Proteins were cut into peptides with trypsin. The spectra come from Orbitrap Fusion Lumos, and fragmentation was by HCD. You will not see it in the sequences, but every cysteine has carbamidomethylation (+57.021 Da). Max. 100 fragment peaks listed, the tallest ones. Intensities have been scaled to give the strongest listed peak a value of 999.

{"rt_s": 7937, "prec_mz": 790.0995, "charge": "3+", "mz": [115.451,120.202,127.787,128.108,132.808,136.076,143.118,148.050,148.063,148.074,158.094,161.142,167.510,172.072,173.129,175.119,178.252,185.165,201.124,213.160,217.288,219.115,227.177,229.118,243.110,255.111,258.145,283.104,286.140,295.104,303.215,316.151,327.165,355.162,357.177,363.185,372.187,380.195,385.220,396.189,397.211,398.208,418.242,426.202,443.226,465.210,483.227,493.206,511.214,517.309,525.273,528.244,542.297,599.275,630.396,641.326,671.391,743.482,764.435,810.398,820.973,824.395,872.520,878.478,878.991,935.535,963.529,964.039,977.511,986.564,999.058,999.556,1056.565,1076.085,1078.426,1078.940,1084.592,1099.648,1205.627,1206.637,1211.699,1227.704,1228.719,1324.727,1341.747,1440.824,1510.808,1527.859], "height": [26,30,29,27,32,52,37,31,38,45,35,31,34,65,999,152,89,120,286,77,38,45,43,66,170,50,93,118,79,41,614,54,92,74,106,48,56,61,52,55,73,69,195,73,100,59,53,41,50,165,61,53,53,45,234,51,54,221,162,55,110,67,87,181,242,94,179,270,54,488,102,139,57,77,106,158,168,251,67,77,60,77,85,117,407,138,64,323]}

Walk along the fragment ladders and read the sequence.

The precursor ion at m/z 790.0995 carries charge 3+, so its neutral mass is 2367.277 Da.

y ladder, read from the C-terminal end, beginning with water plus a proton (19.018):
y1 175.119: +156.101 = R
y2 303.215: +128.096 = K
y3 418.242: +115.027 = D
y4 517.309: +99.067 = V
y5 630.396: +113.087 = L/I
y6 743.482: +113.086 = L/I
y7 872.520: +129.038 = E
y8 986.564: +114.044 = N
y9 1099.648: +113.084 = L/I
y10 1227.704: +128.056 = Q
y11 1341.747: +114.043 = N
y12 1440.824: +99.077 = V
y13 1527.859: +87.035 = S
Remaining mass between the last y ion and MH+: 840.42 = an unread stretch

b-ion ladder, read starting at the N-terminus, from a single proton (1.007):
b2 201.124: +200.117 = a mass that would fit L/I + S, or T + V
b3 258.145: +57.021 = G
b4 372.187: +114.042 = N
b5 443.226: +71.039 = A

Joining the ladders at b 443.226 and y 1527.859: 398.21 = an unread stretch

Partial sequence: [200.117 Da]GNA[398.21 Da]SVNQLNELLVDKR. L stands for leucine or isoleucine, which have the same mass.

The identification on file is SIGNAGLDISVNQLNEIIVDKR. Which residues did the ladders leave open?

- SI: calculated 200.116, observed 200.117
- GLDI: calculated 398.217, observed 398.21
Calculated mass 2367.276 Da; observed 2367.277 Da.

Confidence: 99%
Annotated peaks:
158.09: y1-NH3
172.07: internal GN
173.13: a2
175.12: y1
185.17: internal IV-CO
201.12: b2
213.16: internal IV
227.18: internal II
229.12: internal LD
243.11: internal NQ
258.15: b3
286.14: internal GLD
303.22: y2
316.15: internal DIS
355.16: b4-NH3
357.18: internal LNE
372.19: b4
418.24: y3
426.20: b5-NH3
443.23: b5
483.23: b6-NH3
517.31: y4
630.40: y5
743.48: y6
764.44: y13²⁺
820.97: y14²⁺
872.52: y7
878.48: y15²⁺
963.53: y17²⁺
964.04: y17²⁺ 13C
986.56: y8
999.06: y18²⁺
999.56: y18²⁺ 13C
1076.09: y20-NH3²⁺
1084.59: y20²⁺
1099.65: y9
1227.70: y10
1324.73: y11-NH3
1341.75: y11
1440.82: y12
1510.81: y13-NH3
1527.86: y13